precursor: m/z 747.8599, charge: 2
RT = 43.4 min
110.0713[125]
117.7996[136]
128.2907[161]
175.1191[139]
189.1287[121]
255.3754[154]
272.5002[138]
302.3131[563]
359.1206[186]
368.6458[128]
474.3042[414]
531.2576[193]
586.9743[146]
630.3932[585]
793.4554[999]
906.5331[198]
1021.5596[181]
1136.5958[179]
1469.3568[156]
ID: DDQDDIYGVVLSR, firm
Modified residues: none
Precursor error: +3.6 ppm
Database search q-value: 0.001
Taxon: Rhizopus oryzae
Measured neutral mass: 1493.705 Da
Peak assignments:
175.1191  y1
359.1206  b3
474.3042  y4
630.3932  y6
793.4554  y7
906.5331  y8
1021.5596  y9
1136.5958  y10

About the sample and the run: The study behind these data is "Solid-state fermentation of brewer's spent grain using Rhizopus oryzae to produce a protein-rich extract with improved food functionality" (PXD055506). The study covers Hordeum vulgare and Rhizopus arrhizus. The sample: treatment: solid-state fermentation with Rhizopus oryzae; material: brewer's spent grain. Enzyme: trypsin. The measurements used Q Exactive HF as the mass spectrometer and HCD for fragmentation.